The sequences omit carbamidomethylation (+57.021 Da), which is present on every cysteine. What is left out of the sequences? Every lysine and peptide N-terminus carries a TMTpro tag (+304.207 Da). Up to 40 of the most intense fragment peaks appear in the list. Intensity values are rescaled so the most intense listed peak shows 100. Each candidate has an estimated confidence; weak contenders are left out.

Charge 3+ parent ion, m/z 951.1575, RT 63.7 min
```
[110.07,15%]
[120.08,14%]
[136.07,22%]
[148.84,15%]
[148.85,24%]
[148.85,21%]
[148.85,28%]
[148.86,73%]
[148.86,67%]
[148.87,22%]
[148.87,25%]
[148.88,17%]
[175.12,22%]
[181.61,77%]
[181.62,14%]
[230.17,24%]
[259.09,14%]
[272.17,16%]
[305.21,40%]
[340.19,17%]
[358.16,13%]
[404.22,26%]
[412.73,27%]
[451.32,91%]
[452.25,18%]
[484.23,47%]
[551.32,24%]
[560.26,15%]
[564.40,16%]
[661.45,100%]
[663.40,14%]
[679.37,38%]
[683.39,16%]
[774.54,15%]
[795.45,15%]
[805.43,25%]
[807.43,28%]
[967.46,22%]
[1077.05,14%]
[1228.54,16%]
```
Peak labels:
451.32,y1
564.40,y2
661.45,y3
774.54,y4
452.25,b1
551.32,b2
679.37,b3
807.43,b4
967.46,b5
1228.54,b7
358.16,int. VEE
136.07,imm(Y)
305.21,whole tag
Possible peptides:
1) M[Oxidation]VQQCCTYVEEITDLPIK | 99%
Calculated mass: 2850.4463 Da
Explained intensity: 39%
Bonds covered: 10 of 17
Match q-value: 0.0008
Taxon: Homo sapiens
Measured neutral mass: 2850.451 Da
Stretches of unproven order: C6-T7, Y8-D14

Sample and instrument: Organism of origin: Homo sapiens. Recorded for this sample: material: Merkel cell carcinoma cells. Cleavage enzyme: trypsin. Peptides were fragmented with HCD and the spectra were recorded on Orbitrap Eclipse.